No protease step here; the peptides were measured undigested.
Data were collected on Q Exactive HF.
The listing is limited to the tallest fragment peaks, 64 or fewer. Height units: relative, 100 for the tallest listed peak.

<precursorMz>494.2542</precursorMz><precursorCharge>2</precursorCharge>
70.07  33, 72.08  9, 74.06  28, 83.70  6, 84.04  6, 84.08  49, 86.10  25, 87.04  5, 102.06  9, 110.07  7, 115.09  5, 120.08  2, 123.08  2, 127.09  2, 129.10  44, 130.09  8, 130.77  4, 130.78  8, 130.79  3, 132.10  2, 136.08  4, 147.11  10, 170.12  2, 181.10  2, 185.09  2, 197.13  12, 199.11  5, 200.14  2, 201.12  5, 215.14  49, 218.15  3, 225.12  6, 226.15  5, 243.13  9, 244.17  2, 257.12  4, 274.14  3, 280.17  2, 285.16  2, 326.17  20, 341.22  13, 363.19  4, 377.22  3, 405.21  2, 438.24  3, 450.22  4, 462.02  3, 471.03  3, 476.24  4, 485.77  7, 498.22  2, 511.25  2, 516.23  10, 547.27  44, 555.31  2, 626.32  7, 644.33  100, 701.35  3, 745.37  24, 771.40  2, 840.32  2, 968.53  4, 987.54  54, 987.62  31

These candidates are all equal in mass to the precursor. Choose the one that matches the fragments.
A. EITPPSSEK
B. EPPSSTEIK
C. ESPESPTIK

Selected: A, EITPPSSEK. How many b and y ions does each candidate match? 8 for A, 2 for B and 1 for C.

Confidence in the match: firm, 99%
Ion assignments: {"imm(P)": 70.07, "imm(T)": 74.06, "imm(E-H2O)": 84.04, "imm(K-NH3)": 84.08, "imm(L/I)": 86.10, "a1": 102.06, "y1-H2O": 129.10, "y1-NH3": 130.09, "y1": 147.11, "int. TP-H2O": 181.10, "int. PS": 185.09, "int. TP": 199.11, "a2": 215.14, "b2-H2O": 225.12, "b2": 243.13, "y5++": 274.14, "b3-H2O": 326.17, "y3": 363.19, "y4": 450.22, "int. PPSSE": 498.22, "y5": 547.27, "y6-H2O": 626.32, "y6": 644.33, "y7": 745.37}